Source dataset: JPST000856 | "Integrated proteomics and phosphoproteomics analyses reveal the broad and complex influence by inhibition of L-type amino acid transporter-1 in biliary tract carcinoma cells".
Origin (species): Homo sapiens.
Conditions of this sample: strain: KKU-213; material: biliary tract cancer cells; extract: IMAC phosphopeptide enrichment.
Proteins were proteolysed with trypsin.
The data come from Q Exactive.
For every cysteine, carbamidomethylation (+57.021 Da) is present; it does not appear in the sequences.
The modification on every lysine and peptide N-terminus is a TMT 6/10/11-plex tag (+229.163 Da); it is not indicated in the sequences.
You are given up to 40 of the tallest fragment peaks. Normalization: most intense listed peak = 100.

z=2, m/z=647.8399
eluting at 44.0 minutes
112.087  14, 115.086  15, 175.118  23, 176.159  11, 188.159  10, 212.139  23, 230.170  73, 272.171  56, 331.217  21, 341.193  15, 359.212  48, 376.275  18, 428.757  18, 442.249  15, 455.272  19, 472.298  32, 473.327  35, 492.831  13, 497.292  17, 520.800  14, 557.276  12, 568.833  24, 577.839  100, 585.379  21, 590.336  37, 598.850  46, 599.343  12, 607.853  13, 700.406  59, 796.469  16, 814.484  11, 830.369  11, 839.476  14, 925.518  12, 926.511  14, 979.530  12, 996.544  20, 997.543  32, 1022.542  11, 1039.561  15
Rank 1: ELEVRS(ph)PR, high
PTMs: phosphorylation on S6; Formula: C49[13C]4H93N15[15N]O19P; Theoretical neutral mass: 1293.6645 Da; Error: +0.6 ppm; Explained intensity: 44%; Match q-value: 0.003; Source protein: Dolichol-phosphate mannosyltransferase subunit 1 (DPM1, O60762); Residues whose order the peaks leave open: E3-V4
Matched peaks: 112.087 [imm R-NH3] | 175.118 [y1] | 230.170 [tag ion] | 272.171 [y2] | 331.217 [a1] | 341.193 [y3-H3PO4] | 359.212 [b1] | 428.757 [b5²⁺] | 472.298 [b2] | 497.292 [y4-H3PO4] | 598.850 [prec-H3PO4²⁺] | 700.406 [b4] | 839.476 [b5-NH3]